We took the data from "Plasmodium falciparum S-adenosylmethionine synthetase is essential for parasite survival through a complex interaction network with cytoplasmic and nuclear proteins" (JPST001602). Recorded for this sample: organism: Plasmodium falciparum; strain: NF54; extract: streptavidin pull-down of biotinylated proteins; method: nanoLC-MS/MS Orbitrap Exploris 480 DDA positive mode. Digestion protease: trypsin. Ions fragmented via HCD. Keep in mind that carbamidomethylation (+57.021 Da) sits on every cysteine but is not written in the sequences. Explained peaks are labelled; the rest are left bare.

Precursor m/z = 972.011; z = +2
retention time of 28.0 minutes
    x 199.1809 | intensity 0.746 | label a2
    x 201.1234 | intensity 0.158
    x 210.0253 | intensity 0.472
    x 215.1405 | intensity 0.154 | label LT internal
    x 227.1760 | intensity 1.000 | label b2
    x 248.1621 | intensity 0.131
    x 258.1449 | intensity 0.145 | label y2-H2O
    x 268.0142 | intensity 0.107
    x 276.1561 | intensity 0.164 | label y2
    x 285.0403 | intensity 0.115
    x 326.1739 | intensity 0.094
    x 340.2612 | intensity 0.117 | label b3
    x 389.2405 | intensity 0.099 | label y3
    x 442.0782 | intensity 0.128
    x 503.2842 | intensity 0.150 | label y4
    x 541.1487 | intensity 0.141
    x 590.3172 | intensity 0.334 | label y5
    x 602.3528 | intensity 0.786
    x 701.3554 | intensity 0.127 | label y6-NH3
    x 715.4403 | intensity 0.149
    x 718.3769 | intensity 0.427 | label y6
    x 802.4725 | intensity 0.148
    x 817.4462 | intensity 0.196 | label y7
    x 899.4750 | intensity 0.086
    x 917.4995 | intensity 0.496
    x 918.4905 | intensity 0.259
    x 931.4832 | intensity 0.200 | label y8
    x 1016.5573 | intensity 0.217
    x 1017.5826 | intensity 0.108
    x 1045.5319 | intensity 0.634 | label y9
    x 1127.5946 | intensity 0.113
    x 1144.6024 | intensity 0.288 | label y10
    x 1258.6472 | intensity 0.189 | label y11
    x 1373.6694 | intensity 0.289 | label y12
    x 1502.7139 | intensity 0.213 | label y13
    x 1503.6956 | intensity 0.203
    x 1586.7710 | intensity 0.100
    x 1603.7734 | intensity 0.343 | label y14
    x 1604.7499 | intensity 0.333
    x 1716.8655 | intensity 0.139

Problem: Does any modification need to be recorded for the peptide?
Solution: Nope.

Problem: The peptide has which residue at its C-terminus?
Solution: K = lysine.

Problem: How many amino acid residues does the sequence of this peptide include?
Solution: Peptide length = 17 residues.

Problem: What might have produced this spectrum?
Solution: {"ILLTEDNVNNVQSNIEK": "99%"}

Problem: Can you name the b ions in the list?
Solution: b2 and b3.

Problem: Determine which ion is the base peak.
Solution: m/z 227.1760 is labelled b2, which refers to the first 2 residues (IL), charge 1+.